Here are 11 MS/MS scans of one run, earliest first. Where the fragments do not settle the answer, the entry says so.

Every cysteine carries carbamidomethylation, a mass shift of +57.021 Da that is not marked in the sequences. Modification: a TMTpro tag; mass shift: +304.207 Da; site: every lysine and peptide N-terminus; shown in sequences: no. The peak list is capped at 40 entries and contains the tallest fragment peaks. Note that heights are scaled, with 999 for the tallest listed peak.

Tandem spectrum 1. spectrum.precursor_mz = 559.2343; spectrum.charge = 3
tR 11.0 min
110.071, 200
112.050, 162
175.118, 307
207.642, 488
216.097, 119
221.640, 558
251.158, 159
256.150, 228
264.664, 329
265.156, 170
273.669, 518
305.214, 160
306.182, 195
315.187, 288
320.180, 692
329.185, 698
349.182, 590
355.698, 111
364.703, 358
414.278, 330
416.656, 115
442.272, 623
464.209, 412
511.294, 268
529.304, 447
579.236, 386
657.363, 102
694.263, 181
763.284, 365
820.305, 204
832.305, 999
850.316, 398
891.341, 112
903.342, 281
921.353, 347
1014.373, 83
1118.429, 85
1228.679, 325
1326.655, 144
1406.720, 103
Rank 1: HSQASS(ph)DDDSSR [95%]
PTMs: phosphorylation on S6
Monoisotopic mass: 1674.6807 Da
Intensity explained: 64%
Cleavages seen: 9 of 11
Precursor neutral mass: 1674.681 Da
Order not shown by the fragments: S5-S6
Fragment matches: imm H = 110.071 | y1 = 175.118 | int SQ = 216.097 | b1^2 = 221.640 | b2-H2O^2 = 256.150 | b2^2 = 265.156 | tag ion = 305.214 | b3-H2O^2 = 320.180 | b3^2 = 329.185 | y3 = 349.182 | b4-H2O^2 = 355.698 | b4^2 = 364.703 | a1 = 414.278 | b1 = 442.272 | y4 = 464.209 | b2-H2O = 511.294 | b2 = 529.304 | y5 = 579.236 | b3 = 657.363 | y6 = 694.263 | y7-H3PO4 = 763.284 | y8-H3PO4 = 850.316 | y9-H3PO4 = 921.353

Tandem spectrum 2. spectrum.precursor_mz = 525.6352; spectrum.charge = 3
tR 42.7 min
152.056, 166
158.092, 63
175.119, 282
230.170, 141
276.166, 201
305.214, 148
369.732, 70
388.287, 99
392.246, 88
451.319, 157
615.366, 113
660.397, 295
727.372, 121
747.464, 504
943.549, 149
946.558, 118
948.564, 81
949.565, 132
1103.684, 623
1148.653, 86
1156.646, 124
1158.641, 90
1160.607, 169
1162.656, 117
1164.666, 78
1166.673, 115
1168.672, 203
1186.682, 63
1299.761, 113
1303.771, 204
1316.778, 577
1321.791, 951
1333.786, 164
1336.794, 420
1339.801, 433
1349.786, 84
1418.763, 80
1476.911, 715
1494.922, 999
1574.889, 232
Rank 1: S(ph)PSKAVAAR [65%] / SPS(ph)KAVAAR [20%]
Precursor neutral mass: 1573.884 Da
Fragment matches, assuming the first: y1-NH3 = 158.092 | y1 = 175.119 | tag ion = 305.214 | y8 = 1103.684 | parent = 1574.889

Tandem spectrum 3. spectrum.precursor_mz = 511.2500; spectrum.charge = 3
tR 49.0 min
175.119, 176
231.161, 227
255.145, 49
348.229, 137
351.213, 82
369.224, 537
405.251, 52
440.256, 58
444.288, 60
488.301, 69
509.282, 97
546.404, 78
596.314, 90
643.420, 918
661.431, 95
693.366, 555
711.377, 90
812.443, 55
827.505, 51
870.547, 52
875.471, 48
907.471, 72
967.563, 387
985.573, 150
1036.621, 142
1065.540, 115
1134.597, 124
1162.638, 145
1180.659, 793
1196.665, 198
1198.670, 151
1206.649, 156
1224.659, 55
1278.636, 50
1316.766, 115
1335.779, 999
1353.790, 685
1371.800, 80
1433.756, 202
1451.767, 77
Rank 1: RLS(ph)PSAS(ph)PPR [80%] / RLS(ph)PS(ph)ASPPR [15%]
Precursor neutral mass: 1530.728 Da
Fragment matches, assuming the first: y1 = 175.119 | b1^2 = 231.161 | y2-NH3 = 255.145 | y3-H2O = 351.213 | y3 = 369.224 | y5-H3PO4 = 509.282 | a2 = 546.404 | y6-H3PO4 = 596.314 | b3-H3PO4 = 643.420 | y7-H3PO4 = 693.366 | b5-H3PO4 = 827.505 | b5-H2O = 907.471 | b7-H3PO4 = 1065.540

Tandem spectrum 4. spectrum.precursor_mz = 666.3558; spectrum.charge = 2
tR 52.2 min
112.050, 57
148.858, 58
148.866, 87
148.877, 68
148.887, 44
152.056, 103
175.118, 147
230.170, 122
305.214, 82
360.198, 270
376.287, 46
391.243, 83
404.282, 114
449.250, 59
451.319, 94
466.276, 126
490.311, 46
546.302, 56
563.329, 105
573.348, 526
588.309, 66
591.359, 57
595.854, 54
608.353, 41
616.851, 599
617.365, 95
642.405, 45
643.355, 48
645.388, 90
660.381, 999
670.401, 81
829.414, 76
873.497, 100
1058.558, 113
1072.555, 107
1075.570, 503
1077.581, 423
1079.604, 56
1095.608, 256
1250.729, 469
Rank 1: SVT(ph)PPPPPR [60%] / S(ph)VTPPPPPR [35%]
Precursor neutral mass: 1330.697 Da
Fragment matches, assuming the first: y1 = 175.118 | tag ion = 305.214 | y4-NH3 = 449.250 | y4 = 466.276 | y5-NH3 = 546.302 | y5 = 563.329 | parent-H3PO4^2 = 617.365 | y6-NH3 = 643.355 | y6 = 660.381

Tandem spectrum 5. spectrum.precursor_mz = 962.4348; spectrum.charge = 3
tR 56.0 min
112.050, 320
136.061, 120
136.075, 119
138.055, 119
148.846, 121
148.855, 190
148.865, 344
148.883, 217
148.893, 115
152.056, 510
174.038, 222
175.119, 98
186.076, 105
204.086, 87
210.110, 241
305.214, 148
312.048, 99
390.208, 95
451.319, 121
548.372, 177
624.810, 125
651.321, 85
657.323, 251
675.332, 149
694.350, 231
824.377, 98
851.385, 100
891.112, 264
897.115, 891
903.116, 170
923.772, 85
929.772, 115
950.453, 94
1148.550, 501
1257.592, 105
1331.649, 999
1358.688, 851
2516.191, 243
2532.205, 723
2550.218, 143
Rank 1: EQGT(ph)ESRSST(ph)PLPTVSSSAENTR [35%] / EQGTES(ph)RSST(ph)PLPTVSSSAENTR [20%] / EQGTESRSS(ph)T(ph)PLPTVSSSAENTR [15%] / EQGTESRS(ph)ST(ph)PLPTVSSSAENTR [10%]
Precursor neutral mass: 2884.283 Da
Fragment matches, assuming the first: y1 = 175.119 | tag ion = 305.214 | y3 = 390.208 | b9-H3PO4^2 = 624.810 | y8 = 851.385 | parent-H3PO4^3 = 929.772 | y9 = 950.453 | y11 = 1148.550 | y13 = 1358.688

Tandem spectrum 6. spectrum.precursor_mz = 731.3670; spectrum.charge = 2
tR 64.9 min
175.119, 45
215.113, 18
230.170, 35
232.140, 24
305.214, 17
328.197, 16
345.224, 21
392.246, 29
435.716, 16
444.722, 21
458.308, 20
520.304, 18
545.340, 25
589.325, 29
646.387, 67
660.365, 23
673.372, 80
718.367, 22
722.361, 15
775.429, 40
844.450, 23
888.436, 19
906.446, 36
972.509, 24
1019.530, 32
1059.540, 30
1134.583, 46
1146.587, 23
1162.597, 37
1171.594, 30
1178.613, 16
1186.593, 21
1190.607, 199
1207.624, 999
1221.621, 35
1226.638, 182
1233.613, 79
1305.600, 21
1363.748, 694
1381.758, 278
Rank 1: SQS(ph)ETSLLGR [90%]
PTMs: phosphorylation on S3
Monoisotopic mass: 1460.7197 Da
Intensity explained: 15%
Cleavages seen: 9 of 9
Precursor neutral mass: 1460.719 Da
Order not shown by the fragments: none
Fragment matches: y1 = 175.119 | y2-NH3 = 215.113 | y2 = 232.140 | tag ion = 305.214 | y3-NH3 = 328.197 | y3 = 345.224 | b1 = 392.246 | y4 = 458.308 | b2 = 520.304 | y5 = 545.340 | b3-H3PO4 = 589.325 | y6 = 646.387 | b4-H3PO4 = 718.367 | parent-H2O^2 = 722.361 | y7 = 775.429 | y8-H3PO4 = 844.450 | b6-H3PO4 = 906.446 | y9-H3PO4 = 972.509 | b7-H3PO4 = 1019.530

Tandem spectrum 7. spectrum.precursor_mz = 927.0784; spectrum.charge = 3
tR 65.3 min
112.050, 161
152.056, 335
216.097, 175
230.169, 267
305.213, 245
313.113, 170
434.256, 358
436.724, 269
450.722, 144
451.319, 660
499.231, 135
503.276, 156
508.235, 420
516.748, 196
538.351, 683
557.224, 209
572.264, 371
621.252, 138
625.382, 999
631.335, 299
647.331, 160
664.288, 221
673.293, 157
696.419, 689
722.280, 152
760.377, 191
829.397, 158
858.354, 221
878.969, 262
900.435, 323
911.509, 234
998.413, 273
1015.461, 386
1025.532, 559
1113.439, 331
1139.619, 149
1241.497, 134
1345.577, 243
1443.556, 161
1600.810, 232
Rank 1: ES(ph)QES(ph)ADQSDVIDSQASSK [99%]
PTMs: phosphorylation on S2 and phosphorylation on S5
Monoisotopic mass: 2778.2131 Da
Intensity explained: 51%
Cleavages seen: 8 of 18
Precursor neutral mass: 2778.213 Da
Order not shown by the fragments: S2-E4, S5-V11, I12-D13, S14-Q15
Fragment matches: int QS = 216.097 | tag ion = 305.213 | b1 = 434.256 | y1 = 451.319 | b2-H3PO4 = 503.276 | y2 = 538.351 | y3 = 625.382 | b3-H3PO4 = 631.335 | y4 = 696.419 | b4-H3PO4 = 760.377 | b4 = 858.354 | y6 = 911.509 | b6-H3PO4 = 998.413 | b7-H3PO4 = 1113.439 | y8 = 1139.619 | b8-H3PO4 = 1241.497 | b10-H3PO4 = 1443.556

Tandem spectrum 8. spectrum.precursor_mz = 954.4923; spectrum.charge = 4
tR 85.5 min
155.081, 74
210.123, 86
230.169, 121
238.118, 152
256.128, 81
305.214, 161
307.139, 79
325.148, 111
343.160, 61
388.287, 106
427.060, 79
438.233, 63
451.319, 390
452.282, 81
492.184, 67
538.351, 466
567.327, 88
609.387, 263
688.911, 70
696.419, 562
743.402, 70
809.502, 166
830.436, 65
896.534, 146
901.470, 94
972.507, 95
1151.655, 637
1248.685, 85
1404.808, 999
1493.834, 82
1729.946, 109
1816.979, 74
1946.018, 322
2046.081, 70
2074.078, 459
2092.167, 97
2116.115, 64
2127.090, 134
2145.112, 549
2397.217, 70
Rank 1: FSGFSAAKPNNSEQAPSS(ph)PAPGTSLSASK [80%] / FSGFSAAKPNNSEQAPS(ph)SPAPGTSLSASK [15%]
Precursor neutral mass: 3813.940 Da
Fragment matches, assuming the first: int PG = 155.081 | int APS-H2O = 238.118 | int APS = 256.128 | tag ion = 305.214 | int PGTS = 343.160 | y1 = 451.319 | b1 = 452.282 | y2 = 538.351 | y9-H2O^2 = 567.327 | y3 = 609.387 | y4 = 696.419 | b4 = 743.402 | y5 = 809.502 | b5 = 830.436 | y6 = 896.534 | b6 = 901.470 | b7 = 972.507 | y9 = 1151.655 | b8 = 1404.808 | b11 = 1729.946 | b12 = 1816.979 | b13 = 1946.018 | a14 = 2046.081 | b14 = 2074.078 | b15-H2O = 2127.090 | b15 = 2145.112

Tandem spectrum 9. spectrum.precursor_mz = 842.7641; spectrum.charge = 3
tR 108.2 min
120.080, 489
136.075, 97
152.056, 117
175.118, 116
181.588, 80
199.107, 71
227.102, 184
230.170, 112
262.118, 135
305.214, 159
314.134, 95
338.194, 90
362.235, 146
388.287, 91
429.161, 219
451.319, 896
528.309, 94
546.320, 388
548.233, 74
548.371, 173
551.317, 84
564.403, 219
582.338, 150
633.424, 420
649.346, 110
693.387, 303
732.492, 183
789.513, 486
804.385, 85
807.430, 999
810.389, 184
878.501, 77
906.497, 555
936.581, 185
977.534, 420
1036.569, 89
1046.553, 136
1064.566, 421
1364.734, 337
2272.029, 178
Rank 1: GPSFNVASPESDFGVS(ph)LK [99%]
PTMs: phosphorylation on S16
Monoisotopic mass: 2525.2700 Da
Intensity explained: 82%
Cleavages seen: 9 of 17
Precursor neutral mass: 2525.270 Da
Order not shown by the fragments: P2-S3, P9-S16
Fragment matches: imm F = 120.080 | int PE-CO = 199.107 | int PE = 227.102 | int FN = 262.118 | tag ion = 305.214 | int SPE = 314.134 | b1 = 362.235 | int PESD = 429.161 | y1 = 451.319 | b3-H2O = 528.309 | b3 = 546.320 | y2 = 564.403 | y3-H3PO4 = 633.424 | b4 = 693.387 | y4-H3PO4 = 732.492 | y5-H3PO4 = 789.513 | b5 = 807.430 | a6 = 878.501 | b6 = 906.497 | y6-H3PO4 = 936.581 | b7 = 977.534 | a8 = 1036.569 | b8-H2O = 1046.553 | b8 = 1064.566 | y10-H3PO4 = 1364.734

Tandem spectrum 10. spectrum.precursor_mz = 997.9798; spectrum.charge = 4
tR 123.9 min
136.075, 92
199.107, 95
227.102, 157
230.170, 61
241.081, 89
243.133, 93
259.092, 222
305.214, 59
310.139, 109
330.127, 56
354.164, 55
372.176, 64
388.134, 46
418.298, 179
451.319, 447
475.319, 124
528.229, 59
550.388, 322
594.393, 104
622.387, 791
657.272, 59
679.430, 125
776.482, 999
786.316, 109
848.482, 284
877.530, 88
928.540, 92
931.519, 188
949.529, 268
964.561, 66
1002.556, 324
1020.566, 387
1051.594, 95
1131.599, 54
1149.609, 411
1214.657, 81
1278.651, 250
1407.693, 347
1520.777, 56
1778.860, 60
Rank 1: IGFPETAEEELEEIAS(ph)ENSDSIYSSTPEVK [35%] / IGFPETAEEELEEIASENS(ph)DSIYSSTPEVK [30%] / IGFPETAEEELEEIASENSDS(ph)IYSSTPEVK [30%]
Precursor neutral mass: 3987.890 Da
Fragment matches, assuming the first: imm Y = 136.075 | int TP = 199.107 | int PE = 227.102 | int EE-H2O = 241.081 | int EL = 243.133 | int EE = 259.092 | tag ion = 305.214 | int AEE = 330.127 | int EEL-H2O = 354.164 | int EEL = 372.176 | int EEE = 388.134 | b1 = 418.298 | y1 = 451.319 | b2 = 475.319 | int PETAE = 528.229 | y2 = 550.388 | a3 = 594.393 | b3 = 622.387 | int PETAEE = 657.272 | y3 = 679.430 | y4 = 776.482 | b5 = 848.482 | y5 = 877.530 | b6-H2O = 931.519 | b6 = 949.529 | y6 = 964.561 | b7-H2O = 1002.556 | b7 = 1020.566 | y7 = 1051.594 | b8-H2O = 1131.599 | b8 = 1149.609 | y8 = 1214.657 | b9 = 1278.651 | b10 = 1407.693 | b11 = 1520.777 | b13 = 1778.860

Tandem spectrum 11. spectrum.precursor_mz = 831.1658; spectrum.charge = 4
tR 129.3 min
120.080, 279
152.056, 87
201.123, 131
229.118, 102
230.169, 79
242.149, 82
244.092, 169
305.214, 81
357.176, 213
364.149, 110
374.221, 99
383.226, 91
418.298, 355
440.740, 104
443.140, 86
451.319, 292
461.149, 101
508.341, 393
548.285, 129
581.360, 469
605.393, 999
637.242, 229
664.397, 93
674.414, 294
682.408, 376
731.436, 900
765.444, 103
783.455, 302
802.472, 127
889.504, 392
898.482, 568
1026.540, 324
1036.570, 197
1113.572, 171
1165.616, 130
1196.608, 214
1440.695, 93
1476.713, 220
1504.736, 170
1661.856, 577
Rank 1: LYTTDQSTFDILQDLEFSAGS(ph)PGK [99%]
PTMs: phosphorylation on S21
Monoisotopic mass: 3320.6351 Da
Intensity explained: 81%
Cleavages seen: 11 of 23
Precursor neutral mass: 3320.634 Da
Order not shown by the fragments: T8-D10, I11-S21
Fragment matches: imm F = 120.080 | int DI-CO = 201.123 | int DI = 229.118 | int LQ = 242.149 | int DQ = 244.092 | tag ion = 305.214 | int LQD = 357.176 | int TFD = 364.149 | b1 = 418.298 | y1 = 451.319 | y2 = 508.341 | b2 = 581.360 | y3 = 605.393 | b3-H2O = 664.397 | y4-H3PO4 = 674.414 | b3 = 682.408 | y5-H3PO4 = 731.436 | b4-H2O = 765.444 | b4 = 783.455 | y6-H3PO4 = 802.472 | y7-H3PO4 = 889.504 | b5 = 898.482 | b6 = 1026.540 | y8-H3PO4 = 1036.570 | b7 = 1113.572 | y9-H3PO4 = 1165.616 | b8-H2O = 1196.608 | b10 = 1476.713

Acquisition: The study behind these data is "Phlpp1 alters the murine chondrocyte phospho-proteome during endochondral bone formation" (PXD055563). Material from Mus musculus was analysed. Experimental condition: material: chondrocytes; extract: phosphopeptide enriched (Fe-NTA); fraction: 01. The digest was prepared with trypsin. Analysis was carried out on Orbitrap Fusion Lumos.